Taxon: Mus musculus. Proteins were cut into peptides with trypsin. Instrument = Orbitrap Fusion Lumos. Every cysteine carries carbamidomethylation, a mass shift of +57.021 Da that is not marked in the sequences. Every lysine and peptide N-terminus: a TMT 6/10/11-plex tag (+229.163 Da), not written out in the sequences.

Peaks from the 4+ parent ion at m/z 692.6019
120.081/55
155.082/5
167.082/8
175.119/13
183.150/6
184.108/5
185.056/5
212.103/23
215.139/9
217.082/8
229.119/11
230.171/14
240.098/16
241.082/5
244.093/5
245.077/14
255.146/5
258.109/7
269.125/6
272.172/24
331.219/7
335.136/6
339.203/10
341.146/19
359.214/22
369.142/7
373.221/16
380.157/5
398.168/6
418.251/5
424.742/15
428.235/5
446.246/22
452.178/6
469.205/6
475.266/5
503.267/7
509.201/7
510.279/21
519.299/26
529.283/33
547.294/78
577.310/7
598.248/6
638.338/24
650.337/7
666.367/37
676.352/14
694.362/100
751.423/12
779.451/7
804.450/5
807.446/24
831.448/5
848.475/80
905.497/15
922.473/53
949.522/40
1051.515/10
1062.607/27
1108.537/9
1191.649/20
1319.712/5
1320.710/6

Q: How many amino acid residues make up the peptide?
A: 22 residues.

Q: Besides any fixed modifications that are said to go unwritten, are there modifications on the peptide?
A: No, none.

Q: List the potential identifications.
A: ESTFLDEGPNEQEITPLQHTPR (very strong, 99%)

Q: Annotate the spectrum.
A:
694.36  b4
848.48  y7
547.29  b3
120.08  immonium F
922.47  b6
949.52  y8
666.37  a4
529.28  b3-H2O
1062.61  y9
519.30  a3
272.17  y2
638.34  y5
807.45  b5
212.10  int(PN)
446.25  b2
359.21  b1
510.28  y4
1191.65  y10
341.15  int(PNE)
373.22  y3
240.10  int(EQ-H2O)
424.74  y7²⁺
230.17  tag ion
245.08  int(DE)
676.35  b4-H2O
175.12  y1
751.42  y6
229.12  int(LD)
1051.52  b7
339.20  int(PLQ)
1108.54  b8
215.14  int(IT)
217.08  int(DE-CO)
331.22  a1
258.11  int(EQ)
577.31  int(PLQHT)
779.45  a5
469.21  int(PNEQ)
1320.71  y11 13C
269.13  int(GPN)
398.17  int(EGPN)
598.25  int(PNEQE)
428.24  b2-H2O
155.08  int(GP)
475.27  y8²⁺
1319.71  y11
255.15  y2-NH3
244.09  int(NE)
184.11  int(PN-CO)
831.45  y7-NH3
418.25  a2

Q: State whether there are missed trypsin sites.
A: There are none.

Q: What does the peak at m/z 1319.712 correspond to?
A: That's y11 at m/z 1319.712, in other words the last 11 residues (QEITPLQHTPR), charge 1+.